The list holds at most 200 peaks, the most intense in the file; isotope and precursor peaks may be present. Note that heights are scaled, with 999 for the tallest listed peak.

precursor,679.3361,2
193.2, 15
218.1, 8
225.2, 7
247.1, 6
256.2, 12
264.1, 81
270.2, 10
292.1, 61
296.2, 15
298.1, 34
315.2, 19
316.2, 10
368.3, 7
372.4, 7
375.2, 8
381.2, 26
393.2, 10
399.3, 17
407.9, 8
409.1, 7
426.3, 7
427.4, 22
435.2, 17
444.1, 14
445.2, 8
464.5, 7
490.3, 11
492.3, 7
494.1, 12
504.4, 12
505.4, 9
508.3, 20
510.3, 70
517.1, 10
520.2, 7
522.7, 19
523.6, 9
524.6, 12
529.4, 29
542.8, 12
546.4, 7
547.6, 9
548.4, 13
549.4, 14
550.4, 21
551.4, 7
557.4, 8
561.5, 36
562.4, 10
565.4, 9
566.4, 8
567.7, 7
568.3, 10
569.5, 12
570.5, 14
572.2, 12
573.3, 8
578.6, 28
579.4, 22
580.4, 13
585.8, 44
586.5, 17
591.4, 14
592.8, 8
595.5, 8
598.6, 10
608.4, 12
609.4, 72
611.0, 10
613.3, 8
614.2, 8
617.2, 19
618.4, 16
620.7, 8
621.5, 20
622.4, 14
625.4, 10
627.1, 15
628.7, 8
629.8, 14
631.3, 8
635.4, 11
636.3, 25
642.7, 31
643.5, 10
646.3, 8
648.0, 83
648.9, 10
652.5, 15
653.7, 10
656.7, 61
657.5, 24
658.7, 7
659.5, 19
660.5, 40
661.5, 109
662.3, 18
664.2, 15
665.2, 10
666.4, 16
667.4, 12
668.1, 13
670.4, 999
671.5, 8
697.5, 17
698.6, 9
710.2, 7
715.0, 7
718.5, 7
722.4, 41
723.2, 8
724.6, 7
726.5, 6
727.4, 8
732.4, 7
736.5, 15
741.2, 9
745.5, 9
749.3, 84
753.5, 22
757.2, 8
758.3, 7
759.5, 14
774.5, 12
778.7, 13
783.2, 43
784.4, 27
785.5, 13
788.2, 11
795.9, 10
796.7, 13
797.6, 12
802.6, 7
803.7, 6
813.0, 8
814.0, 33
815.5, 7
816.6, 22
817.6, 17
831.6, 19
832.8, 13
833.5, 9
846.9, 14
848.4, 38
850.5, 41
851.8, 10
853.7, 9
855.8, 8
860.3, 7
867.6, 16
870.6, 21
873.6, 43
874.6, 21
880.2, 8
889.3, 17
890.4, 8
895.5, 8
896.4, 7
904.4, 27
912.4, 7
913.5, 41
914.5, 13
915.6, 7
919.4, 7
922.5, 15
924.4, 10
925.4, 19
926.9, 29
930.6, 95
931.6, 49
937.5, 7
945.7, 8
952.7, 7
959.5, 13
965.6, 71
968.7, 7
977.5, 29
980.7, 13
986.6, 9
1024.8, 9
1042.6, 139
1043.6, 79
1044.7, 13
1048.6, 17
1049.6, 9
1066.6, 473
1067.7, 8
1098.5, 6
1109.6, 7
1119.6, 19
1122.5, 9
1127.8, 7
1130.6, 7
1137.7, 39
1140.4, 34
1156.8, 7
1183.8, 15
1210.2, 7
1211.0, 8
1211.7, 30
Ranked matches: {"(+57.02)-YATDQIVEYAK": 0.85}
Elemental formula: C61H92N14O21; Matched intensity: 43%; Bond coverage: 10 of 10; Protein match: Adenine phosphoribosyltransferase (apt, O34443); Taxon: Bacillus subtilis; Measured neutral mass: 1356.658 Da
Matched peaks: 381.2 y3, 510.3 y4, 609.4 y5, 722.4 y6, 850.5 y7, 965.6 y8, 1066.6 y9, 1137.7 y10, 292.1 b2, 636.3 b5, 749.3 b6, 848.4 b7, 977.5 b8, 1140.4 b9, 1211.7 b10, 264.1 a2, 670.4 precursor-H2O++, 723.2 y6 isotope, 1067.7 y9 isotope

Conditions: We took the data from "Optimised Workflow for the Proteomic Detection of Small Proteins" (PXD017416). The sample under study is from Bacillus subtilis subsp. subtilis str. 168. Sample conditions: strain: 168 trp+; material: cells; extract: trypsin digest; method: LTQ Orbitrap Elite, CID. Digestion was done with trypsin. Dissociation method: CID. Expect fragment mass errors of up to 0.5 m/z.